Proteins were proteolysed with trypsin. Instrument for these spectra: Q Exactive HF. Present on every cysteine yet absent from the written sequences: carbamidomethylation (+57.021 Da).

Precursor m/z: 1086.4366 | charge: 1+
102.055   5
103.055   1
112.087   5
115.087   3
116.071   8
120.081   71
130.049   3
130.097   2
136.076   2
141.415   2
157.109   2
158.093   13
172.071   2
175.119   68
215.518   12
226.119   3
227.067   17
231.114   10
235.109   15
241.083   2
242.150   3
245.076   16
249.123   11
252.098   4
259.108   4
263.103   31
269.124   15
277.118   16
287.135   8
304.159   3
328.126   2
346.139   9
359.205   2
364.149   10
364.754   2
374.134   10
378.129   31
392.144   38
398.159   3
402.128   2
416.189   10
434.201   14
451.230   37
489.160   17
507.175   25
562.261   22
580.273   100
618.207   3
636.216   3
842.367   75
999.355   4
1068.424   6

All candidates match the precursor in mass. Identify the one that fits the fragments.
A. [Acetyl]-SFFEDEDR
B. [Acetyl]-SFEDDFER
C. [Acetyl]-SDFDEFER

Choice C ([Acetyl]-SDFDEFER).

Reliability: almost certain, 99%
Assigned peaks: 175.119 [y1], 304.159 [y2], 451.230 [y3], 580.273 [y4], 842.367 [y6], 130.049 [b1], 245.076 [b2], 392.144 [b3], 507.175 [b4], 636.216 [b5], 157.109 [y1-H2O], 562.261 [y4-H2O], 489.160 [b4-H2O], 618.207 [b5-H2O], 102.055 [a1], 364.149 [a3], 1068.424 [precursor-H2O], 235.109 [internal DF-CO], 249.123 [internal EF-CO], 259.108 [internal EF-H2O], 263.103 [internal DF], 277.118 [internal EF], 378.129 [internal DFD], 112.087 [R-NH3 immonium], 120.081 [F immonium]